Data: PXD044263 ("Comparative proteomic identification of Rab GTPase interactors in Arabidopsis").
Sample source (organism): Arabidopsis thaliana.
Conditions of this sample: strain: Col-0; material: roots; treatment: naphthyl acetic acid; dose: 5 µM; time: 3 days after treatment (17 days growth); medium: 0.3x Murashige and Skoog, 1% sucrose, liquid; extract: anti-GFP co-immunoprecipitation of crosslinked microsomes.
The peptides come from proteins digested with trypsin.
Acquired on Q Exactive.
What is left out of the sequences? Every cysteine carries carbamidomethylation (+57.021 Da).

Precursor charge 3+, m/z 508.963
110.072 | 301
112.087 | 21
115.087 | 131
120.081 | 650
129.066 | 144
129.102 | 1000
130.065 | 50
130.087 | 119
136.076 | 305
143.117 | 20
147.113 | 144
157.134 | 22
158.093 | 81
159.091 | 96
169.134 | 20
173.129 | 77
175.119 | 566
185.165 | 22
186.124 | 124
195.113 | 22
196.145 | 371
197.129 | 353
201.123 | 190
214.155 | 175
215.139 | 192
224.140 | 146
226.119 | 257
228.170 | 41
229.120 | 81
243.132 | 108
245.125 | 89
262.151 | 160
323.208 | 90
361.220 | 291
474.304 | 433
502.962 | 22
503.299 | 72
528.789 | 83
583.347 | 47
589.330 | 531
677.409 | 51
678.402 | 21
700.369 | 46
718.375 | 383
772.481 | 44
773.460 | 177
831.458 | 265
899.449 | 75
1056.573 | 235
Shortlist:
#1 QIVKPQLEDLVSR (0.99)
Chemical formula: C67H117N19O21
Monoisotopic mass: 1523.8671 Da
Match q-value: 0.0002
Measured neutral mass: 1523.867 Da
Residues whose order the peaks leave open: Q1-K4, P5-Q6
Assigned peaks:
112.09 → immonium R-NH3
158.09 → y1-NH3
175.12 → y1
201.12 → internal DL-CO
214.16 → a2
215.14 → internal LE-CO
224.14 → b2-H2O
226.12 → internal PQ
228.17 → internal VK
229.12 → internal DL
243.13 → internal LE
245.13 → y2-NH3
262.15 → y2
323.21 → b3-H2O
361.22 → y3
474.30 → y4
502.96 → prec-H2O+++
528.79 → y9++
589.33 → y5
700.37 → y6-H2O
718.38 → y6
831.46 → y7
1056.57 → y9